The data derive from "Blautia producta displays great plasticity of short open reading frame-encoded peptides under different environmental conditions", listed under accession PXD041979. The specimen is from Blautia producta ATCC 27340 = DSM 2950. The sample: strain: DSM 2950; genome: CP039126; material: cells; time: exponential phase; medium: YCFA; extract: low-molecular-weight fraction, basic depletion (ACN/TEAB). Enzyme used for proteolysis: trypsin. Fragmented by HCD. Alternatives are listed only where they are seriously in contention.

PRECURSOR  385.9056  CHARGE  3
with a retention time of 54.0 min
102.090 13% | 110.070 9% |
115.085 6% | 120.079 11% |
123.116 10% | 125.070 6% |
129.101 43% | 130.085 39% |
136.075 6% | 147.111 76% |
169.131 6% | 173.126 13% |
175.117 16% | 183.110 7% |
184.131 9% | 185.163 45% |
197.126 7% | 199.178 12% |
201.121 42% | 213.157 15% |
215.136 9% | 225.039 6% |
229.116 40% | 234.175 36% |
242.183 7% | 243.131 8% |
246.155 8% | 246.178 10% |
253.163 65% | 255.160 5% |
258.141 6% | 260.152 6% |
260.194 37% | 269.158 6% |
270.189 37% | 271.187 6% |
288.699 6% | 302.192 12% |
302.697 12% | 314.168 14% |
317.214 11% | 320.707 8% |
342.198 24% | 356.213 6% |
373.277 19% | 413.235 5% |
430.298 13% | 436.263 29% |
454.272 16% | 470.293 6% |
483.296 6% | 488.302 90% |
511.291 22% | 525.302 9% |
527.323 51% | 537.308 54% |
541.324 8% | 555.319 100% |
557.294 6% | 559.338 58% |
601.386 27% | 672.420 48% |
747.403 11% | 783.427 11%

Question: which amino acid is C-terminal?
That is lysine (K).

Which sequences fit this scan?
LRPSTIDLIK [fairly confident, 90%]

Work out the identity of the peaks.
129.101 y1-H2O
130.085 y1-NH3
147.111 y1
175.117 b3-H2O++
197.126 int(TI-H2O)
201.121 int(ID-CO)
215.136 int(TI)
229.116 int(ID)
242.183 y2-H2O
253.163 b2-NH3
260.194 y2
269.158 b5-H2O++
270.189 b2
342.198 int(IDL)
373.277 y3
436.263 b4-H2O
454.272 b4
470.293 y4-H2O
488.302 y4
527.323 a5
537.308 b5-H2O
555.319 b5
601.386 y5
783.427 b7

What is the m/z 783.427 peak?
m/z 783.427, ion b7, the first 7 residues (LRPSTID), charge 1+.

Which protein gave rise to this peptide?
Uncharacterized protein (GXM18_17805, A0ABX6JAX7), residues 108 to 117.

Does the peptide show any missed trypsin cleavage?
It has none.

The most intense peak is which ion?
Assignment for m/z 555.319: b5, i.e. the first 5 residues (LRPST), charge 1+.